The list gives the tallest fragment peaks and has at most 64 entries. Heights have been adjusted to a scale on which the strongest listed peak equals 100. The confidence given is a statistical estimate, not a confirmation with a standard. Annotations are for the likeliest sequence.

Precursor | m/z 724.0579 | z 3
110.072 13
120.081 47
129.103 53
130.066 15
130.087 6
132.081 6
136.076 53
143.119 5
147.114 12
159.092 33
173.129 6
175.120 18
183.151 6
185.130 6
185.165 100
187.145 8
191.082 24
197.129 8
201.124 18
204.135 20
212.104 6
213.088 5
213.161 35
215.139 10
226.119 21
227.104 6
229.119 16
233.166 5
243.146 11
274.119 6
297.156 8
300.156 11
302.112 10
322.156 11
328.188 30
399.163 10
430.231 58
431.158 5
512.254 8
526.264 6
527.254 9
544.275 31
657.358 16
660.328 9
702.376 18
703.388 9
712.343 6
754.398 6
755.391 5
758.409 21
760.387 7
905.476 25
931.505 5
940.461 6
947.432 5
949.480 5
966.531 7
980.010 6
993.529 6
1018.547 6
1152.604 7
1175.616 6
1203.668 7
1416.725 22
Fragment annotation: 147.114 is y1+ +K, 204.135 is y2+ +G, 430.231 is y4+ +PE, 544.275 is y5+ +N, 657.358 is y6+ +I, 758.409 is y7+ +T, 905.476 is y8+ +F, 1416.725 is y12+, 213.161 is b2+ +LV, 328.188 is b3+ +D, 966.531 is b9+, 1152.604 is b10+ +W, 129.103 is y1-H2O+, 130.087 is y1-NH3+, 526.264 is y5-H2O+, 527.254 is y5-NH3+, 185.165 is a2+, 185.130 is internal-LA, 187.145 is internal-TI-CO, 197.129 is internal-TI-H2O, 201.124 is internal-DL-CO, 212.104 is internal-NP, 213.088 is internal-PD, 215.139 is internal-TI, 227.104 is internal-PE, 229.119 is internal-DL, 243.146 is internal-NK, 274.119 is internal-DW-CO, 300.156 is internal-DLA, 302.112 is internal-DW, 512.254 is internal-PDWL, 120.081 is imm(F), 159.092 is imm(W)
Peptide candidates:
1) LVDLANKPDWLFTINPEGK - 99%
Molecular formula: C101H156N24O29; Theoretical neutral mass: 2169.1470 Da; Intensity explained: 67%; Backbone bonds with an ion: 12 of 18; Order taken from the database: L1-V2, L4-K7, P8-D9, P16-E17

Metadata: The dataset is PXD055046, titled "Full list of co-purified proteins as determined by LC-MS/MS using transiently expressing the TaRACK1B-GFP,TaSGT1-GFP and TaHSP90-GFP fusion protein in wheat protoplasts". Derived from Triticum aestivum. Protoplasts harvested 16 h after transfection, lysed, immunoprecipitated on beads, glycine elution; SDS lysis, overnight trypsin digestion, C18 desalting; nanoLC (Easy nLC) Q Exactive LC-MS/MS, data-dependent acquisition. Sample conditions: material: protoplasts; genotype: transient expression of TaSGT1-GFP; treatment: bait TaSGT1-GFP; time: 16 h after transfection; extract: immunoprecipitation eluate. The protease here was trypsin. Fragmentation was carried out by HCD.